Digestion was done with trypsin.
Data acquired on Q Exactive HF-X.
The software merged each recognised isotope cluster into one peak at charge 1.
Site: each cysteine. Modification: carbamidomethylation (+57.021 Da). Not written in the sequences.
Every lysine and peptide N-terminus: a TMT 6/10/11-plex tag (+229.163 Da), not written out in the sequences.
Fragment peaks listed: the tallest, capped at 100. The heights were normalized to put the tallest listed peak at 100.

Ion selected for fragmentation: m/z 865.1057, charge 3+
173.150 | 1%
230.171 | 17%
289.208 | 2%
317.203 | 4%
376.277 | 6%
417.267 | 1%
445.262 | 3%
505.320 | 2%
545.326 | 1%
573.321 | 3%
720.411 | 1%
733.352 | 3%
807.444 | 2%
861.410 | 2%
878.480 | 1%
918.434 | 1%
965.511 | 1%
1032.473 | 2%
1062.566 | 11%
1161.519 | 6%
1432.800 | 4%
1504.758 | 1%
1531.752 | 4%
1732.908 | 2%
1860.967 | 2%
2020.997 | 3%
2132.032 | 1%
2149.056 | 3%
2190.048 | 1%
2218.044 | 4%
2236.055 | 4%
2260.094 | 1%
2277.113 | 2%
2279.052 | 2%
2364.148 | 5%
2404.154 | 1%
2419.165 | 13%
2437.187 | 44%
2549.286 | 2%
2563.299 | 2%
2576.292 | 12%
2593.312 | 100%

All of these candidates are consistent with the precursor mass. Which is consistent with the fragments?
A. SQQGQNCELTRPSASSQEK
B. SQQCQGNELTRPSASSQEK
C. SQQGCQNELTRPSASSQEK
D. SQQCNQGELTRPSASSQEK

The peptide is SQQCQGNELTRPSASSQEK (B). Matched b and y ion counts: 18 for A, 23 for B, 19 for C and 20 for D.

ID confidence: 0.99
Labelled peaks: cleaved tag (230.171); a1 (289.208); b1 (317.203); y1 (376.277); a2 (417.267); b2 (445.262); y2 (505.320); a3 (545.326); b3 (573.321); y4 (720.411); b4 (733.352); y5 (807.444); b5 (861.410); y6 (878.480); b6 (918.434); y7 (965.511); b7 (1032.473); y8 (1062.566); b8 (1161.519); y11 (1432.800); b11 (1531.752); y14 (1732.908); y15 (1860.967); y16 (2020.997); y17-NH3 (2132.032); y17 (2149.056); a18 (2190.048); b18 (2218.044); y18-NH3 (2260.094); y18 (2277.113); p (2593.312)